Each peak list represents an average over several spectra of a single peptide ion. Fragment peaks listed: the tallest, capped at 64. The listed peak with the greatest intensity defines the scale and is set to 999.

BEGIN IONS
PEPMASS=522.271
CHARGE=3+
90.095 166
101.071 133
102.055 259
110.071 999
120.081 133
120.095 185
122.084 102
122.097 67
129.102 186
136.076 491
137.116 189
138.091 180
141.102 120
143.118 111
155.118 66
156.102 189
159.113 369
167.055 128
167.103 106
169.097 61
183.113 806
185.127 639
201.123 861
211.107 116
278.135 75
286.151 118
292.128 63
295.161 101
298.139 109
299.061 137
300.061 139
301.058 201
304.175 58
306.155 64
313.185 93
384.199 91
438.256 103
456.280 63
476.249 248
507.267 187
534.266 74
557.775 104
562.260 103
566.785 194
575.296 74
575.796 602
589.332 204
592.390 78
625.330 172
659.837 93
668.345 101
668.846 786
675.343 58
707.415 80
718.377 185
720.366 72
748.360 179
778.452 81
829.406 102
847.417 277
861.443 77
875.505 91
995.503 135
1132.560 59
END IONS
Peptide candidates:
1. EVSVHR(+10.01)EEIYQR(+10.01) (prob. 0.99)
PTMs: a heavy SILAC label on R6 and a heavy SILAC label on R12
Matched intensity: 52%
Source protein: Carbon storage regulator (csrA, P69913)
Species: Escherichia coli
Assignments: imm Q at 101.071, a1 at 102.055, imm H at 110.071, imm Y at 136.076, y1 at 185.127, a2 at 201.123, b2-18 at 211.107, internal YQ at 292.128, b3-18 at 298.139, internal HR(+10.01) at 304.175, y2 at 313.185, y3 at 476.249, y7^2 at 507.267, b5-18 at 534.266, internal HR(+10.01)EE at 562.260, y8-18^2 at 566.785, y8^2 at 575.796, y4 at 589.332, y9^2 at 625.330, y10-18^2 at 659.837, y10^2 at 668.846

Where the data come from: Organism of origin: Escherichia coli. Note that fragmentation was by HCD.